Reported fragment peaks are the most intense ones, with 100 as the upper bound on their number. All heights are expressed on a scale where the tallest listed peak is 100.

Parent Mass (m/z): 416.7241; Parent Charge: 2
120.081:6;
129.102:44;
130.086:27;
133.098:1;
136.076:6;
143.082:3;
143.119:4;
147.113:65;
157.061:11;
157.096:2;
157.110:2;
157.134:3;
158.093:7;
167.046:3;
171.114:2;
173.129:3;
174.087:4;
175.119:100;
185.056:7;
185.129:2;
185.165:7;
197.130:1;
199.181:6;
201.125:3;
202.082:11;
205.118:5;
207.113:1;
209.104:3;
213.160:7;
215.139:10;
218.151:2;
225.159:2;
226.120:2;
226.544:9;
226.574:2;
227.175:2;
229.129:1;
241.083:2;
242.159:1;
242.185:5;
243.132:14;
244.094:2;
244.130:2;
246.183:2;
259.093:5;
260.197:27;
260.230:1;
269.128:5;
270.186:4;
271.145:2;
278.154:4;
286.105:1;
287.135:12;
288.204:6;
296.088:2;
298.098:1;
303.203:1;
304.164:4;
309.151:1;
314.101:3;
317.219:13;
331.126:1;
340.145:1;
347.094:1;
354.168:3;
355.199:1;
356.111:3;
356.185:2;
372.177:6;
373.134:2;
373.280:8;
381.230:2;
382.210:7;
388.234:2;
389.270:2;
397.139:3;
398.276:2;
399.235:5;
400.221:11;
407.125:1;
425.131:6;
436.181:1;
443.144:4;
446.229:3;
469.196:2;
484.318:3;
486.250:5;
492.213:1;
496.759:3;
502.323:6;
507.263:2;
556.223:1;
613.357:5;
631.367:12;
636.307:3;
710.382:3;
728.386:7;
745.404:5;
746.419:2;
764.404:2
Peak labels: 147.11 -> y1, 260.20 -> y2, 373.28 -> y3, 502.32 -> y4, 631.37 -> y5, 745.40 -> y6, 202.08 -> b2, 331.13 -> b3, 129.10 -> y1-H2O, 130.09 -> y1-NH3, 242.19 -> y2-H2O, 484.32 -> y4-H2O, 613.36 -> y5-H2O, 728.39 -> y6-NH3, 185.06 -> b2-NH3, 314.10 -> b3-NH3, 443.14 -> b4-NH3, 556.22 -> b5-NH3, 174.09 -> a2, 354.17 -> internal EEL-H2O, 372.18 -> internal EEL, 373.13 -> internal NEE
Putative peptide: SNEELLK
Estimated probability: 99%
Modifications: none; Molecular formula: C35H61N9O14; Calculated mass: 831.4338 Da; Mass error: -0.2 ppm; Explained intensity: 40%; Bond coverage: 6 of 6; Species: Fervidobacterium pennivorans; Precursor neutral mass: 831.434 Da; Peptide ends: one end was not made by the enzyme

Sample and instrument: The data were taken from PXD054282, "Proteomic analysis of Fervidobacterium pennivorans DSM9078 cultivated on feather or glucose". Sample source (organism): Fervidobacterium pennivorans DSM 9078. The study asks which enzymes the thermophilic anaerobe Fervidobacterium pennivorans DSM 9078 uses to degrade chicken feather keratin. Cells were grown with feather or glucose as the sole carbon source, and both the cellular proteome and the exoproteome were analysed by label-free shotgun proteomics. Experimental condition: strain: DSM 9078; genome: CP003260. Digestion enzyme: trypsin. Instrument | Orbitrap Exploris 480.